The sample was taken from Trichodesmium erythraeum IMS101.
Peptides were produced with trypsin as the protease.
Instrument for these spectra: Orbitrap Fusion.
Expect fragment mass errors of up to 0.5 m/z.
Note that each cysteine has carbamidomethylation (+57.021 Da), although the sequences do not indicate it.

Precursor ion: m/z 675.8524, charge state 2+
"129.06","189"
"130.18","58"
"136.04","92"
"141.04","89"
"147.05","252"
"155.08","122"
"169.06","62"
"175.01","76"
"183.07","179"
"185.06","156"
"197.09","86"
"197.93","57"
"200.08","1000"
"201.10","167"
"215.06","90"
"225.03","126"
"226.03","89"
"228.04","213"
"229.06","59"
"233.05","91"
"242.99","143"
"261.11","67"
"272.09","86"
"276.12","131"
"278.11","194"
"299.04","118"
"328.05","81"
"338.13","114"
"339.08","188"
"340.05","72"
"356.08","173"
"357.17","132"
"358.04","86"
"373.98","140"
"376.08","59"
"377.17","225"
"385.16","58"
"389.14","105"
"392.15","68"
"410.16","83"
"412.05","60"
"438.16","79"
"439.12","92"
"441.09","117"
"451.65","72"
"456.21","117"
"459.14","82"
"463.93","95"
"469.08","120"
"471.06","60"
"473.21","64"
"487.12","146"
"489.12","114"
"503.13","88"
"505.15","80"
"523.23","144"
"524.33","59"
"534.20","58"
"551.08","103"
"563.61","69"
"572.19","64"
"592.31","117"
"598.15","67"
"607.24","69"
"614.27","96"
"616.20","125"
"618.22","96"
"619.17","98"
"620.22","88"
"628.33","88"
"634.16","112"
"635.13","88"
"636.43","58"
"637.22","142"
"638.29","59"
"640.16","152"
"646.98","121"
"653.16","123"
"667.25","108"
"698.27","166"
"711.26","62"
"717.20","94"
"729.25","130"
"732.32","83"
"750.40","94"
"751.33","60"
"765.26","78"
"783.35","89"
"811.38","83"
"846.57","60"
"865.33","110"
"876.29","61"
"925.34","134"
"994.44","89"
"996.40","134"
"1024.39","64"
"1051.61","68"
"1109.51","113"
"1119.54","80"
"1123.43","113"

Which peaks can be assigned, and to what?
* 129.06 = y1-H2O
* 147.05 = y1
* 200.08 = a2
* 228.04 = b2
* 261.11 = y2-NH3
* 278.11 = y2
* 339.08 = b3-H2O
* 357.17 = b3
* 377.17 = y3
* 469.08 = b4-NH3
* 473.21 = y4-NH3
* 637.22 = y5
* 638.29 = y5 isotope
* 750.40 = y6
* 751.33 = y6 isotope
* 865.33 = y7
* 994.44 = y8
* 1123.43 = y9

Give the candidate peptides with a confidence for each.
NIEEDLFIVMK
Estimated probability: 99%

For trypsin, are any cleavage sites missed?
No site was missed.

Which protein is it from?
Serine/threonine protein kinase (Tery_1814, Q114K3), residues 130 to 140.